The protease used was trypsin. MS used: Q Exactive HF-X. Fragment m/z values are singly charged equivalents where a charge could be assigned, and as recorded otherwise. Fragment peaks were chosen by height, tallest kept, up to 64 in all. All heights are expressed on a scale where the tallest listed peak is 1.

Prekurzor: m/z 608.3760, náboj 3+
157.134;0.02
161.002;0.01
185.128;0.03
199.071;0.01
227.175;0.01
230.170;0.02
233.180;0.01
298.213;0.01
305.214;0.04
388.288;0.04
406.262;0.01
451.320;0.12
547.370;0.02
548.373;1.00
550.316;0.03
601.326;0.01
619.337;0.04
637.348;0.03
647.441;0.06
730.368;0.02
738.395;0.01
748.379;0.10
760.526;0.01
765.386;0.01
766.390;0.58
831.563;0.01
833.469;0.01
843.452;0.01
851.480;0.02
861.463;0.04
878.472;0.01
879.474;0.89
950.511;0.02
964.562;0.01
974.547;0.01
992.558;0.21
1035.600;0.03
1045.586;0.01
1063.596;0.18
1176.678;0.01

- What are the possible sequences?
  [+304.2071]-TGSSELIALVPK[+304.2071] - confident

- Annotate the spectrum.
  157.134 internal IA-CO
185.128 internal IA
227.175 internal LI
298.213 internal LIA
305.214 cleaved tag
406.262 b1
451.320 y1
548.373 y2
550.316 b3
619.337 b4-H2O
637.348 b4
647.441 y3
738.395 a5
748.379 b5-H2O
760.526 y4
766.390 b5
831.563 y5
851.480 a6
861.463 b6-H2O
879.474 b6
964.562 a7
974.547 b7-H2O
992.558 b7
1035.600 a8
1045.586 b8-H2O
1063.596 b8
1176.678 b9

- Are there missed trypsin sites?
  None present.